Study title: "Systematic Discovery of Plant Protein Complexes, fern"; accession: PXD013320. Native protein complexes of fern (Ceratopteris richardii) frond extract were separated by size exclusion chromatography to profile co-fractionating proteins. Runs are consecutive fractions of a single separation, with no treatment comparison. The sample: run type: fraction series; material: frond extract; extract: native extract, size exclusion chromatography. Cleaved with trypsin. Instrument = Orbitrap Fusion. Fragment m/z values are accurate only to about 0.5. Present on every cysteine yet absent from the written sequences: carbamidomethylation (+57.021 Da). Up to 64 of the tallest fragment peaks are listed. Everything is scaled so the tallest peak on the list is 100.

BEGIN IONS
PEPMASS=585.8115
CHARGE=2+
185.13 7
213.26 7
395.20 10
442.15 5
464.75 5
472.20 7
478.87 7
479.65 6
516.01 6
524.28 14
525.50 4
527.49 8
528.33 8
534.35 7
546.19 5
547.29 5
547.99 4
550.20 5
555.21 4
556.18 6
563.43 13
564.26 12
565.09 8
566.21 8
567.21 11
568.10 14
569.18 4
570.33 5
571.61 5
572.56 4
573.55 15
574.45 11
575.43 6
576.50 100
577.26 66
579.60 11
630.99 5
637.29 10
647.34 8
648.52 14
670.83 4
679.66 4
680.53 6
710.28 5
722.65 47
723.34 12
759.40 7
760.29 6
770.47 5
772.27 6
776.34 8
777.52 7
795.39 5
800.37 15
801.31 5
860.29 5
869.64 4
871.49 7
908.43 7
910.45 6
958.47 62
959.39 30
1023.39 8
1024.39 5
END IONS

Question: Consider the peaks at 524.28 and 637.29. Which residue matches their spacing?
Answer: A difference of 113.01 is observed; it matches leucine or isoleucine (L/I), residue mass 113.08.

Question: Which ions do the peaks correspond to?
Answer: 395.20 y3 | 524.28 y4 | 637.29 y5 | 800.37 y6 | 871.49 y7 | 958.47 y8 | 213.26 b2 | 534.35 b5 | 647.34 b6 | 776.34 b7 | 527.49 y9-H2O++ | 185.13 a2 | 576.50 precursor-H2O++ | 801.31 y6 isotope | 959.39 y8 isotope

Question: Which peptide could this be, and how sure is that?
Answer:
1. VISAYLEGYR | 99%

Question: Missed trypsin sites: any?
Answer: Count: 0.

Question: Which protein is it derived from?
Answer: Thioredoxin-like protein AAED1, chloroplastic (KP509_12G094200, A0A8T2TNZ5), residues 186 to 195.

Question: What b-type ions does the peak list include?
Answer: b2, b5, b6 and b7.